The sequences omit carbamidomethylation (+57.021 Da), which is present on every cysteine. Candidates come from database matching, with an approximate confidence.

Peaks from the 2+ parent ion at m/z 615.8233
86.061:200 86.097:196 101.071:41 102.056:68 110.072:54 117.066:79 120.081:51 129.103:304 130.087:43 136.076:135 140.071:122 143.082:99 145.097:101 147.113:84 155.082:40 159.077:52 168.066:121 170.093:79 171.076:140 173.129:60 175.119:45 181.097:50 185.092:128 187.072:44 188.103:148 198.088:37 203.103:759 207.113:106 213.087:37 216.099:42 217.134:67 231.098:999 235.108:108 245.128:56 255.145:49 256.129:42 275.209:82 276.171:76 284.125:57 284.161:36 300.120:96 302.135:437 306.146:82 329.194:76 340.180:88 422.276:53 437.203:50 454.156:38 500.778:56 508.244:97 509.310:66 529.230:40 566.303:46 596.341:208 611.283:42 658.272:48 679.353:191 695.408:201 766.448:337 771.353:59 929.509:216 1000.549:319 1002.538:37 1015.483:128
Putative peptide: TEAYAVSSFKK
Confidence: very high
Formula: C56H87N13O18
Calculated mass: 1229.6292 Da
Error: +2.3 ppm
Share of listed intensity explained: 61%
Observed mass: 1229.632 Da
Order not fixed by the main ion series: T1-E2
Peak identities:
231.098: b2
203.103: a2
302.135: b3
766.448: y7
1000.549: y9
129.103: y1-H2O
929.509: y8
596.341: y5
695.408: y6
136.076: Y immonium
235.108: int(AY)
207.113: int(AY-CO)
147.113: y1
275.209: y2
306.146: int(AYA)
276.171: int(FK)
102.056: E immonium
509.310: y4
284.125: b3-H2O
500.778: y9^2
422.276: y3
120.081: F immonium
130.087: y1-NH3
213.087: b2-H2O

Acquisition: Organism: Sus scrofa domesticus. Sample details: material: decellularized heart extracellular matrix hydrogel. Cleaved with trypsin. Setup: Q Exactive HF, HCD.